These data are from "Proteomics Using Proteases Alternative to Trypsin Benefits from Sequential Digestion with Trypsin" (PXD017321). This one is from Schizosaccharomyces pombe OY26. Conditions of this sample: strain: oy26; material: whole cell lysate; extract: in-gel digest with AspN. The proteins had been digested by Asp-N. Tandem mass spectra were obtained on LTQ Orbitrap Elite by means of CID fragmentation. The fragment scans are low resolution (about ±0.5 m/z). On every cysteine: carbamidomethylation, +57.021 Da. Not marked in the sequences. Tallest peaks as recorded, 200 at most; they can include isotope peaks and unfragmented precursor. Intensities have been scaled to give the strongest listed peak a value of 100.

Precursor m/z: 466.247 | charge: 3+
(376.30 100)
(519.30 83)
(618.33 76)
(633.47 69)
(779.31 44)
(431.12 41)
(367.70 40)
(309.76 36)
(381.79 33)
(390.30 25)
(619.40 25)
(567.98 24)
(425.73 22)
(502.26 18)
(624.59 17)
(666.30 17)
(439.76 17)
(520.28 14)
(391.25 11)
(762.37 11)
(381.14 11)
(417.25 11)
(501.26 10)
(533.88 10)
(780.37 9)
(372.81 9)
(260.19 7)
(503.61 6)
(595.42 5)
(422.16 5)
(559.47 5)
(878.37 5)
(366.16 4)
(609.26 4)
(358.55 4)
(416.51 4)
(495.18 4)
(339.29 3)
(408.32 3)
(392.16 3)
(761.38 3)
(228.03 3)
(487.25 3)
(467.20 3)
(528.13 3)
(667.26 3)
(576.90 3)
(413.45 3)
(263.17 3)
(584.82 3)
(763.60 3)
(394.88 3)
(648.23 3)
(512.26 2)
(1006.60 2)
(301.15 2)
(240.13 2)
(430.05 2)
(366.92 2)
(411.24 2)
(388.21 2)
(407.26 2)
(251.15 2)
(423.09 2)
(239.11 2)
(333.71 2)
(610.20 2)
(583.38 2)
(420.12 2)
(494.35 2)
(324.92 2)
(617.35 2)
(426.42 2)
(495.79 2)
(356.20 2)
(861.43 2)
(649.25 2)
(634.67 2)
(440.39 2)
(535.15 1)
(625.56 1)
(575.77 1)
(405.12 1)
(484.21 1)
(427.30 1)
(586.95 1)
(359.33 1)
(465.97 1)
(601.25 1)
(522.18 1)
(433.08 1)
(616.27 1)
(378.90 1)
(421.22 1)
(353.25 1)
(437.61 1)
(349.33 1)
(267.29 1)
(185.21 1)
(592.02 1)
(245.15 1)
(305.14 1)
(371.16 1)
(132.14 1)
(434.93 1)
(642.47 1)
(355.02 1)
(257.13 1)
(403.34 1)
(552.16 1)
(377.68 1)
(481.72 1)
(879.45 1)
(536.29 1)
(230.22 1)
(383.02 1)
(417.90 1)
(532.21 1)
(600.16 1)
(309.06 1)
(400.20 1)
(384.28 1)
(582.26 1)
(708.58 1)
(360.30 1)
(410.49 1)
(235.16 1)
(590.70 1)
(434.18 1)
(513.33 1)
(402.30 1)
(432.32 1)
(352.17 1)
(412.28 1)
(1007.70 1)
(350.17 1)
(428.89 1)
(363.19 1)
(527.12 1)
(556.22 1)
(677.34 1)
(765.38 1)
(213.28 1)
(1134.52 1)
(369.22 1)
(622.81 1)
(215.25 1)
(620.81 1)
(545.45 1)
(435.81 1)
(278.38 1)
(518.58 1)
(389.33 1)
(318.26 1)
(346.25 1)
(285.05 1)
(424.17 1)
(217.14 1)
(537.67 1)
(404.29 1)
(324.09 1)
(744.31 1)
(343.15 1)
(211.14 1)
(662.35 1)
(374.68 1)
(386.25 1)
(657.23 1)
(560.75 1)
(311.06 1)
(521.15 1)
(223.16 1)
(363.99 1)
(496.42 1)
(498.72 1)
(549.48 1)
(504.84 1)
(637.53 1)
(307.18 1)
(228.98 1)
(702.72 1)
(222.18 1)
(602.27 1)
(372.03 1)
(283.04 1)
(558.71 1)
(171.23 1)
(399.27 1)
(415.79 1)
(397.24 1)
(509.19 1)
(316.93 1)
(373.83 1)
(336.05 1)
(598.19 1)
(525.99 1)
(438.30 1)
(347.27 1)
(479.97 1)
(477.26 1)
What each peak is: 263.17 is y2 | 391.25 is y3 | 519.30 is y4 | 260.19 is y4++ | 618.33 is y5 | 309.76 is y5++ | 366.16 is y6++ | 394.88 is y7++ | 576.90 is y10++ | 495.18 is b4 | 609.26 is b5 | 666.30 is b6 | 779.31 is b7 | 390.30 is b7++ | 878.37 is b8 | 439.76 is b8++ | 1006.60 is b9 | 567.98 is b10++ | 633.47 is b11++ | 501.26 is y4-H2O | 502.26 is y4-NH3 | 648.23 is b6-H2O | 761.38 is b7-H2O | 762.37 is b7-NH3 | 381.14 is b7-H2O++ | 624.59 is b11-H2O++ | 392.16 is y3 isotope | 520.28 is y4 isotope | 610.20 is b5 isotope | 619.40 is y5 isotope | 667.26 is b6 isotope | 780.37 is b7 isotope | 879.45 is b8 isotope | 1007.70 is b9 isotope
Proposed sequence: DEHINGLVQKML (confident, 99%)
Modifications: none
Theoretical neutral mass: 1395.7180 Da
Share of listed intensity explained: 55%
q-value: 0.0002
Protein: Large ribosomal subunit protein uL30B (rpl702, P25457)
Protein's organism: Schizosaccharomyces pombe
Observed mass: 1395.719 Da